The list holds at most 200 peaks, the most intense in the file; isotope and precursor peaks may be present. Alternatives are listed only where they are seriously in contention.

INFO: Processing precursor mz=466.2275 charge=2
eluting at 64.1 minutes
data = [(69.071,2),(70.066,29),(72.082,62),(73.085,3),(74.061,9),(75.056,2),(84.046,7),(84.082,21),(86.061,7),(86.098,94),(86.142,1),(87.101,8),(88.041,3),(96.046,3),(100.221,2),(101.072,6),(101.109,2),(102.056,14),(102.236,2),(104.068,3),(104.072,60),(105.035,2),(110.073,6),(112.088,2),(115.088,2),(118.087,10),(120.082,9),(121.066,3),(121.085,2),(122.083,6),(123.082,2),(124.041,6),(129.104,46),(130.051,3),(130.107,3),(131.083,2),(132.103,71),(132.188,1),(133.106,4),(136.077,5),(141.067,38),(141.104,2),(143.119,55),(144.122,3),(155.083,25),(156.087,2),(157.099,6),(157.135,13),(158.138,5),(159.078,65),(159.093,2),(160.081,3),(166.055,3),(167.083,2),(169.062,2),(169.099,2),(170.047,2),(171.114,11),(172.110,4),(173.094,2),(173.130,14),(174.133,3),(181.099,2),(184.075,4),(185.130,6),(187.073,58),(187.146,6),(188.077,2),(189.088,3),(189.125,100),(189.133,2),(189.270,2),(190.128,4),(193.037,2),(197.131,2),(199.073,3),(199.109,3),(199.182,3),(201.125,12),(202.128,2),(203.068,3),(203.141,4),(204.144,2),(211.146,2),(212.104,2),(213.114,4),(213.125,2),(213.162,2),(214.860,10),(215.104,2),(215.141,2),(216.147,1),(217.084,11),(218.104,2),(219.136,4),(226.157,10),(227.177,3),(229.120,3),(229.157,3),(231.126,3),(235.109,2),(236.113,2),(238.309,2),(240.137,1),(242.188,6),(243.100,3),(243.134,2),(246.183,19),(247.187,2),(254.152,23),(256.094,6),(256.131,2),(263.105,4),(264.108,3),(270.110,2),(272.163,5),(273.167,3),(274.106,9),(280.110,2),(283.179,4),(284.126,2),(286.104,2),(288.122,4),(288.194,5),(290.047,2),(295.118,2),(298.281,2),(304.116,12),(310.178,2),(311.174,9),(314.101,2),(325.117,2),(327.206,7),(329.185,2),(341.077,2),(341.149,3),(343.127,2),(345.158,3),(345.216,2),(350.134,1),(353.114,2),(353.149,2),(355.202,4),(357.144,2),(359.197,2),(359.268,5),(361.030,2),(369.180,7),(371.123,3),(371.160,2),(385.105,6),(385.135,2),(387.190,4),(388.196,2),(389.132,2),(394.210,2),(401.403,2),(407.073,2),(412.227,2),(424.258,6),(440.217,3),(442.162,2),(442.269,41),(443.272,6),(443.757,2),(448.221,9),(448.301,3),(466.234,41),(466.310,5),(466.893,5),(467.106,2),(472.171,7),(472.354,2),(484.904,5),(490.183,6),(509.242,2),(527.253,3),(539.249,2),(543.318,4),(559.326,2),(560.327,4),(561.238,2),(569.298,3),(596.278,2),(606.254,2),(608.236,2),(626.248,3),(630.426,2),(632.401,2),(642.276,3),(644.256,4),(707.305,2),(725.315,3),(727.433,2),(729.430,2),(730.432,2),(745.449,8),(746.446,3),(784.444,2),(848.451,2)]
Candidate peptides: {"GESDTPGVGL": "99%"}
Modified residues: none
Molecular formula: C38H62N10O17
Monoisotopic mass: 930.4294 Da
Precursor mass error: +11.8 ppm
Backbone bonds with an ion: 8 of 9
Neutral mass: 930.440 Da
Fragment assignments:
Imm-P: 70.066
Imm-V: 72.082
Imm-V M+1: 73.085
Imm-T: 74.061
Imm-E-H2O: 84.046
Imm-L/I: 86.098
Imm-L/I M+1: 87.101
Imm-D: 88.041
Imm-E: 102.056
internal GV-CO: 129.104
internal GV-CO M+1: 130.107
y1: 132.103
y1 M+1: 133.106
internal PG: 155.083
internal PG M+1: 156.087
internal GV: 157.099
a2: 159.078
a2 M+1: 160.081
b2-H2O: 169.062
y2-H2O: 171.114
internal TP-H2O: 181.099
b2: 187.073
b2 M+1: 188.077
internal ES-CO: 189.088
y2: 189.125
y2 M+1: 190.128
internal ES-H2O: 199.073
internal TP: 199.109
internal SD: 203.068
internal ES: 217.084
internal PGV: 254.152
b3-H2O: 256.094
internal TPG: 256.131
b3: 274.106
internal SDT-H2O: 286.104
y3: 288.194
internal SDT: 304.116
internal PGVG: 311.174
y4-H2O: 327.206
y4: 345.216
internal TPGV: 355.202
b4-H2O: 371.123
internal DTPG: 371.160
b4: 389.132
y5: 442.269
y5 M+1: 443.272
b5-H2O: 472.171
b5: 490.183
y6: 543.318
b7-H2O: 626.248
b7: 644.256
b8-H2O: 725.315

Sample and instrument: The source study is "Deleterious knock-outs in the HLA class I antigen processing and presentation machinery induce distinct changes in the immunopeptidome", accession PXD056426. The origin of the sample is Homo sapiens. HLA-I complexes immunoprecipitated with cross-linked W6/32 antibody from 10^8 cells, C18 desalting, iRT spike-in; Easy-nLC 1200 with 450 mm C18 column, 120 min gradient, Q Exactive HF-X, DDA Top20 and DIA. Conditions of this sample: strain: HAP1; material: cultured cells; extract: HLA class I immunopeptides (W6/32 immunoprecipitation). The workflow contained no protease digestion step. Dissociation method: HCD.